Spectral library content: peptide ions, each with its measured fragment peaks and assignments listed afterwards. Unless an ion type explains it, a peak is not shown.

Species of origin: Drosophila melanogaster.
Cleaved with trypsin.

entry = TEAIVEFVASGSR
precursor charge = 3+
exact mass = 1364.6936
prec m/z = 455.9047
120.081: 92 = Imm-F | 175.120: 34 = y1
203.103: 15 = a2 | 231.098: 15 = b2
302.138: 35 = b3 | 319.172: 13 = y3
406.207: 54 = y4 | 477.245: 100 = y5
514.301: 27 = b5 | 576.316: 29 = y6
//
Posterior probability: 99%

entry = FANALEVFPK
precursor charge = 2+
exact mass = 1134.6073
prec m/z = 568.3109
120.081: 100 = Imm-F | 129.102: 6 = y1-H2O
147.113: 8 = y1 | 158.093: 4 = int. AN-CO
186.088: 7 = int. AN | 191.118: 40 = a2
219.113: 21 = b2 | 226.156: 8 = y2-H2O
243.135: 5 = int. LE | 244.166: 47 = y2
299.174: 4 = int. NAL | 333.157: 12 = b3
342.205: 5 = int. LEV | 391.236: 24 = y3
404.194: 4 = b4 | 413.242: 4 = int. ALEV
428.216: 9 = int. NALE | 490.304: 9 = y4
619.348: 13 = y5 | 732.432: 17 = y6
803.467: 10 = y7 | 900.485: 5 = y8-NH3
917.513: 23 = y8 | 988.552: 9 = y9
//
Posterior probability: 99%

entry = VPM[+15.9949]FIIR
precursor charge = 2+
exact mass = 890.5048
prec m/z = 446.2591
120.081: 100 = Imm-F | 175.119: 40 = y1
364.728: 19 = y6-CH4SO²⁺ | 396.727: 29 = y6²⁺
548.358: 27 = y4 | 631.392: 23 = y5-CH4SO
695.393: 15 = y5
//
Posterior probability: 99%